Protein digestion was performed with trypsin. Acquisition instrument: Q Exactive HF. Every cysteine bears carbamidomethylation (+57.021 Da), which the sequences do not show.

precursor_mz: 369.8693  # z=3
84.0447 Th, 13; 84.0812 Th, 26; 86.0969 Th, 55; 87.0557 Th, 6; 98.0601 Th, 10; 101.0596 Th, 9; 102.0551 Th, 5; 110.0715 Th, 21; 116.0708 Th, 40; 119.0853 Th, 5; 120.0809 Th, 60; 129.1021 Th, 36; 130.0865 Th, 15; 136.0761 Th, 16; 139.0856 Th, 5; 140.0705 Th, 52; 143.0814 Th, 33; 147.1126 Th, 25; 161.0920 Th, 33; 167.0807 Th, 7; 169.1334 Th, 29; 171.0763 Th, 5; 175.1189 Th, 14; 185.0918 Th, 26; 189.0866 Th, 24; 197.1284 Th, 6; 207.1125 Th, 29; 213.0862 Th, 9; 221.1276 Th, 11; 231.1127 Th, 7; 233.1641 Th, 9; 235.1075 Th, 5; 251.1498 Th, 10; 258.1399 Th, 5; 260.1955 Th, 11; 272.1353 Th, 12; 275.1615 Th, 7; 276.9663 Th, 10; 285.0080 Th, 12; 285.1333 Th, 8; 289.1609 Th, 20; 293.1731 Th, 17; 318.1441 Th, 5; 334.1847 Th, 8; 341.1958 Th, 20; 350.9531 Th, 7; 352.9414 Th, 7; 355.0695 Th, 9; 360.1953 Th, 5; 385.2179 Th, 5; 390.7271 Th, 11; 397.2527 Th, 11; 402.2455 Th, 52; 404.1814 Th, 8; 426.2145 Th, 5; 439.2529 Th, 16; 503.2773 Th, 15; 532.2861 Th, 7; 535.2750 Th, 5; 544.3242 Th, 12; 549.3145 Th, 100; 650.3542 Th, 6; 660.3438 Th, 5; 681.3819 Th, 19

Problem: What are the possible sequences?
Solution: ETPVHFHLK (very strong, 99%)

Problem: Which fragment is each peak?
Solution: E-H2O immonium at 84.04 | K-NH3 immonium at 84.08 | L/I immonium at 86.10 | a1 at 102.06 | H immonium at 110.07 | F immonium at 120.08 | y1-H2O at 129.10 | y1-NH3 at 130.09 | y1 at 147.11 | b2-H2O at 213.09 | y2 at 260.20 | y7^3+ at 293.17 | internal-PVH at 334.18 | y5^2+ at 341.20 | y6^2+ at 390.73 | y3 at 397.25 | y7^2+ at 439.25 | internal-HFHL at 535.28 | y4 at 544.32 | y5 at 681.38